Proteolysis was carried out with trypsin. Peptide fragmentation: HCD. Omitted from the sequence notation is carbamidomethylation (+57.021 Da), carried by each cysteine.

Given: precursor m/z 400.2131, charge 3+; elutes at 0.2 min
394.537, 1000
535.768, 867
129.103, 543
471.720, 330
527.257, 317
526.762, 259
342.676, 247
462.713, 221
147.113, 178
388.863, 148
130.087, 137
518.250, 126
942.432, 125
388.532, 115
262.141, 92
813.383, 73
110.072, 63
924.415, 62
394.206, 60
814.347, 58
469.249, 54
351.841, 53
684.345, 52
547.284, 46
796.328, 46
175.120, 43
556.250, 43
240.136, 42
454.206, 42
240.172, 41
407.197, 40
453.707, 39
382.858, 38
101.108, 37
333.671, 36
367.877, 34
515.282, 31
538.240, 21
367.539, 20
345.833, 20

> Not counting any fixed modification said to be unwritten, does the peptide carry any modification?
No reportable modification.

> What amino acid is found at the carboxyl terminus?
Lysine (K)

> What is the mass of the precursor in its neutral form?
Multiplying (m/z − 1.00728) by 3 gives a neutral mass of 1197.617 Da.

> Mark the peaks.
394.537 -> prec-NH3+++, 535.768 -> y8++, 129.103 -> b2++, 471.720 -> y7++, 527.257 -> y8-NH3++, 526.762 -> b8++, 342.676 -> y5++, 462.713 -> y7-H2O++, 147.113 -> y1, 130.087 -> y1-NH3, 518.250 -> b8-NH3++, 942.432 -> y7, 262.141 -> y2, 813.383 -> y6, 110.072 -> H immonium, 924.415 -> y7-H2O, 394.206 -> prec-H2O+++, 469.249 -> b7++, 684.345 -> y5, 547.284 -> y4, 240.172 -> b2-NH3, 407.197 -> y6++, 101.108 -> a1, 333.671 -> y5-H2O++, 515.282 -> b4, 538.240 -> int HRED

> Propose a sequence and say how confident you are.
KKEEHREDK
P(correct): 0.99

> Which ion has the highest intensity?
Ion prec-NH3+++ is the peak at m/z 394.537: the whole peptide after loss of ammonia.

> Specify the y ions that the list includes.
y1, y2, y4, y5, y6, y7 and y8.

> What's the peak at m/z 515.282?
That peak, m/z 515.282, is b4: the first 4 residues (KKEE), charge 1+.

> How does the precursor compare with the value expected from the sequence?
Error in ppm: +6.1 (calculated m/z 400.2107).